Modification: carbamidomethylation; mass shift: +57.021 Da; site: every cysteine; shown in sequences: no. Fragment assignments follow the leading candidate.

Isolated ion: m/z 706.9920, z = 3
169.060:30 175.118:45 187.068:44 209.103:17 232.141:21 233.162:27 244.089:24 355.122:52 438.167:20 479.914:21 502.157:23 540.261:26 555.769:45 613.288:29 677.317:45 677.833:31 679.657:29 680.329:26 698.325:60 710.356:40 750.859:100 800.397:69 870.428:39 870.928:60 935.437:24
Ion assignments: {"175.118": "y1", "540.261": "y4", "710.356": "y6", "555.769": "y9 2+", "613.288": "y10 2+", "677.317": "y11 2+", "750.859": "y12 2+", "800.397": "y13 2+", "187.068": "b2", "169.060": "b2-H2O", "355.122": "b4-H2O", "502.157": "b5-H2O"}
Possible sequences:
* EGEGM(ox)VFKDRDEAVMAYR - 0.90
PTMs: oxidation on M5; Formula: C89H139N25O31S2; Calculated mass: 2117.9510 Da; Precursor mass error: +1.5 ppm; Bond coverage: 9 of 17; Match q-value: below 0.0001; From protein: DNA-directed RNA polymerase subunit beta' (rpoC, Q04IK7); Residues: 511-528; Species: Streptococcus pneumoniae; Precursor neutral mass: 2117.954 Da; Stretches of unproven order: E1-G2, E3-M5, R10-E12, A13-V14, M15-Y17

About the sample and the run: The study covers Streptococcus pneumoniae TIGR4 and Streptococcus pneumoniae D39. Sample details: strain: TIGR4; genotype: wild type; material: cell lysate; extract: size-exclusion fractions 4-5, >10 kDa, SDS-PAGE band. The sample was digested using trypsin. Instrument | Q Exactive HF.